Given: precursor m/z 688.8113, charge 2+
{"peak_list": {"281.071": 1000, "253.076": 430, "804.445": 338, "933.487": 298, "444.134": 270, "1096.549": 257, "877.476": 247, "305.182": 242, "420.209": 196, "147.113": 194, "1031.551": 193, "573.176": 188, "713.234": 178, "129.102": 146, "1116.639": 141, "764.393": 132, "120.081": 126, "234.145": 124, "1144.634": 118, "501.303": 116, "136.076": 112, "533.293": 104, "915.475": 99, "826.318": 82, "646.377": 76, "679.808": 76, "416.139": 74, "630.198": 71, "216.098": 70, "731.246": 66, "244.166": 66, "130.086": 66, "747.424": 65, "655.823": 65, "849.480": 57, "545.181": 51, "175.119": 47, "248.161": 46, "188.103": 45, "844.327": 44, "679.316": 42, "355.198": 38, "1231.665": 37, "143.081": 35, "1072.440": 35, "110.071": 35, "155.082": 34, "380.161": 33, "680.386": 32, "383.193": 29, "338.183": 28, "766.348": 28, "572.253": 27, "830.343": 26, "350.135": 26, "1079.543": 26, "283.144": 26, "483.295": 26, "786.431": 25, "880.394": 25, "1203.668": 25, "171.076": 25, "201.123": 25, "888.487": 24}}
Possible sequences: {"C(pyrocam)HYEGTLIDGTK": 0.75}
Precursor neutral mass: 1375.608 Da
Peak assignments: H immonium 110.071, y1-H2O 129.102, y1-NH3 130.086, Y immonium 136.076, y1 147.113, y2 248.161, a2 253.076, b2 281.071, y3 305.182, int. YEG 350.135, a3 416.139, y4 420.209, b3 444.134, y5 533.293, a4 545.181, b4 573.176, b5 630.198, y6 646.377, precursor-H2O(2+) 679.808, b6-H2O 713.234, b6 731.246, y7 747.424, y8-H2O 786.431, y8 804.445, b7-H2O 826.318, b7 844.327, y9-H2O 915.475, y9 933.487, b9 1072.440, y10 1096.549

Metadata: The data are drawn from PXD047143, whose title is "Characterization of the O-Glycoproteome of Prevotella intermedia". Species sampled: Prevotella intermedia ATCC 25611 = DSM 20706. Sample details: strain: ATCC 25611. The proteins underwent trypsin digestion. Spectra were acquired on Orbitrap Fusion Lumos.